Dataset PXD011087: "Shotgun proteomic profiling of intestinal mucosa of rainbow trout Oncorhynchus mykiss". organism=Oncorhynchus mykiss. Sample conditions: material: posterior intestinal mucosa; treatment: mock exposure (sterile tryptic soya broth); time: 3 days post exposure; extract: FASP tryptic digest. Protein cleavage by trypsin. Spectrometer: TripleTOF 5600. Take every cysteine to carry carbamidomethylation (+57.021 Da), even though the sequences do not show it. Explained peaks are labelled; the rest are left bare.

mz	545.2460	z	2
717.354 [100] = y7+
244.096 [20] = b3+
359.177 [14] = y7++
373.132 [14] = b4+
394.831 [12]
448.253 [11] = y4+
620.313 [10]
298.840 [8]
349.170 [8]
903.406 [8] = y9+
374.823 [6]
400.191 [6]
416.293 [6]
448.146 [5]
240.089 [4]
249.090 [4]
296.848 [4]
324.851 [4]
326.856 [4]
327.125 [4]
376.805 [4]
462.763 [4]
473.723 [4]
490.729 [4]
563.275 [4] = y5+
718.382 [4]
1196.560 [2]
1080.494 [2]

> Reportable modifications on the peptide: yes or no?
No.

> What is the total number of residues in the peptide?
The peptide has 11 residues.

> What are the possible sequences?
DAGEPGDVSSR, probability 0.99

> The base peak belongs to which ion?
The peak at m/z 717.354 is assigned to y7+, which represents the last 7 residues (PGDVSSR), charge 1+.

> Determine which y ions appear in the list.
y4, y5, y7 and y9.

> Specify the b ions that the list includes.
b3 and b4.

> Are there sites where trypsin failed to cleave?
No, none.